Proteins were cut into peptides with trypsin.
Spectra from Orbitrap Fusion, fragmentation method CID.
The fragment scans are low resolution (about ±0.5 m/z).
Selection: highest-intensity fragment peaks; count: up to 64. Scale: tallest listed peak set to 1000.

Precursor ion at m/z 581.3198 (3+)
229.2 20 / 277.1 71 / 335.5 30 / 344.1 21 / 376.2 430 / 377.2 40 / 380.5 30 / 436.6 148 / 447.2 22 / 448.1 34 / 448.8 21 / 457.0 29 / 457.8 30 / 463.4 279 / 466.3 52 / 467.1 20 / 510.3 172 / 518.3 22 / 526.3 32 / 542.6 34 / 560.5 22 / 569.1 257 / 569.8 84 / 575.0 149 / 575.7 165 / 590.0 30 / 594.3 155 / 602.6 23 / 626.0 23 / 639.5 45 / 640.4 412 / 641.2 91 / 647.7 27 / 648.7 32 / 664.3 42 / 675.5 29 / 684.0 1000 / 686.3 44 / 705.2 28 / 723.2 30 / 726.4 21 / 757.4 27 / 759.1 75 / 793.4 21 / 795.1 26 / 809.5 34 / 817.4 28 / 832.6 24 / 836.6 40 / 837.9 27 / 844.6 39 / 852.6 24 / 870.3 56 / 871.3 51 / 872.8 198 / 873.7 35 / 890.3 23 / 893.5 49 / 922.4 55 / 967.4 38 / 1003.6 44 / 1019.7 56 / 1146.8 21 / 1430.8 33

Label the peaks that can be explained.
376.2 (y1) | 463.4 (y2) | 594.3 (y3) | 870.3 (y5) | 872.8 (b6) | 436.6 (b6^2) | 1019.7 (b7) | 510.3 (b7^2) | 575.0 (b8^2) | 640.4 (b9^2) | 684.0 (b10^2) | 575.7 (parent-H2O^3) | 377.2 (y1 M+1) | 873.7 (b6 M+1)

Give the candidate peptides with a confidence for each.
[+229.1629]-DATEIIFEMSK[+229.1629]
Est. probability: 0.99

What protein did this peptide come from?
Cyclin-D-binding Myb-like transcription factor 1 (DMTF1, Q9Y222), residues 179 to 189.

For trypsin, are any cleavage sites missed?
None were missed.

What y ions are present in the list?
y1, y2, y3 and y5.

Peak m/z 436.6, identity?
The signal at m/z 436.6 is annotated b6^2: the first 6 residues (DATEII), charge 2+.